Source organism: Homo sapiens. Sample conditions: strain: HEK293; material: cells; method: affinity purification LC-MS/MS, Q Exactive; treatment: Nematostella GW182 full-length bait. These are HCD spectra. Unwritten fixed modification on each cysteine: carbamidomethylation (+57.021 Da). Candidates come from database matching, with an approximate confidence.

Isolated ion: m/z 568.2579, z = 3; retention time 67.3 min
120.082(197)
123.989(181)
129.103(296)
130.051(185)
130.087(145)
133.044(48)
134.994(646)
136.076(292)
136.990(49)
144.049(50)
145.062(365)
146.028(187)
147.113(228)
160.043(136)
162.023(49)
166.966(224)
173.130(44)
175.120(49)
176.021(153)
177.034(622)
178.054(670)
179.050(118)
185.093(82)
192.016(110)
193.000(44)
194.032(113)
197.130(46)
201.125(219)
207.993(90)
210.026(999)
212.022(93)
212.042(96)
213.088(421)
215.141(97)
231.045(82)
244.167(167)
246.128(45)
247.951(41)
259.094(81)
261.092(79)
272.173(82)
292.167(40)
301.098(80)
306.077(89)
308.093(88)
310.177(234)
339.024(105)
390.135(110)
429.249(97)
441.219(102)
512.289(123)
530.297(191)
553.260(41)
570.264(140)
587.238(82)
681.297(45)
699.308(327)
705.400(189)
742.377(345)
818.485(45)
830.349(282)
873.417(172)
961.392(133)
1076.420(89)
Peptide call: KNSVTPDMMEEMYK (0.99)
Mods: none | Elemental formula: C71H115N17O25S3 | Calculated monoisotopic mass: 1701.7412 Da | Error: +6.3 ppm | Intensity explained: 31% | Cleavages seen: 10 of 13 | Protein: Large ribosomal subunit protein uL18 (RPL5, P46777) | Taxon: Homo sapiens | Order taken from the database: K1-V4
Assignments:
* 129.103 = y(1)-H2O
* 130.087 = y(1)-NH3
* 136.076 = imm(Y)
* 147.113 = y(1)
* 292.167 = y(2)-H2O
* 310.177 = y(2)
* 390.135 = internal MEE
* 429.249 = b(4)
* 441.219 = y(3)
* 512.289 = b(5)-H2O
* 530.297 = b(5)
* 570.264 = y(4)
* 587.238 = y(9)++
* 681.297 = y(5)-H2O
* 699.308 = y(5)
* 742.377 = b(7)
* 830.349 = y(6)
* 873.417 = b(8)
* 961.392 = y(7)
* 1076.420 = y(8)